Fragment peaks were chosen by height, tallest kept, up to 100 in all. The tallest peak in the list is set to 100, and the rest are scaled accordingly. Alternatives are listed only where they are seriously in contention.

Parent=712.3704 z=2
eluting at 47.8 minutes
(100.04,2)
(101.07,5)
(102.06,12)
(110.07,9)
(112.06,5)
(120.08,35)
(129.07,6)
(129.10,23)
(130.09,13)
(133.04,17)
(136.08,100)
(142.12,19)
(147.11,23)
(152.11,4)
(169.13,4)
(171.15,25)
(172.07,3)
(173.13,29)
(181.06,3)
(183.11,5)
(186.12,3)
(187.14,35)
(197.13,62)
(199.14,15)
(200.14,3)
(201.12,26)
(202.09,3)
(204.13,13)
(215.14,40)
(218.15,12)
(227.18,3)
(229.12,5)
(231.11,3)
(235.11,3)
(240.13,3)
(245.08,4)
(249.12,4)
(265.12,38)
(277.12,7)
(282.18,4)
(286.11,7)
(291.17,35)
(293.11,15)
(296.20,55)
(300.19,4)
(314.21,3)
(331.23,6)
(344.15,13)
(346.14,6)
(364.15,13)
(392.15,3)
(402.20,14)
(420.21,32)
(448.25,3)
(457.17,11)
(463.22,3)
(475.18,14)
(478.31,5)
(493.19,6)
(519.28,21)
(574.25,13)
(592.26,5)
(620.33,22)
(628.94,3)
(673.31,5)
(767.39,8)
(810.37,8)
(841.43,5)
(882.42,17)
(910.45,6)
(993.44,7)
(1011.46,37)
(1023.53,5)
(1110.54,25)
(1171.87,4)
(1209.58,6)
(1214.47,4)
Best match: LTVVEDFTVESGK
Estimated confidence: almost certain, 99%
Molecular formula: C63H102N14O23
Calculated mass: 1422.7242 Da
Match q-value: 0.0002
Observed mass: 1422.726 Da
Annotation: y1 147.11, y2 204.13, y3 291.17, y4 420.21, y5 519.28, y6 620.33, y7 767.39, y8 882.42, y9 1011.46, y10 1110.54, y11 1209.58, b2 215.14, b3 314.21, y1-H2O 129.10, y1-NH3 130.09, y2-H2O 186.12, y4-H2O 402.20, y9-H2O 993.44, b2-H2O 197.13, b3-H2O 296.20, a2 187.14, VV-CO internal 171.15, TV-CO internal 173.13, TV-H2O internal 183.11, VV internal 199.14, TV internal 201.12, VE internal 229.12, FT-H2O internal 231.11, ED internal 245.08, FT internal 249.12, TVV-H2O internal 282.18, TVV internal 300.19, VED internal 344.15, DFT-H2O internal 346.14, DFT internal 364.15, EDF internal 392.15, EDFT internal 493.19, Imm-E 102.06, Imm-F 120.08

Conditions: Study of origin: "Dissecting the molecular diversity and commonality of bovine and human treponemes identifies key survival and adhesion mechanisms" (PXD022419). The sample: organism: Treponema pedis; material: cell pellet. Protease used: trypsin. What were the spectra measured on? Q Exactive.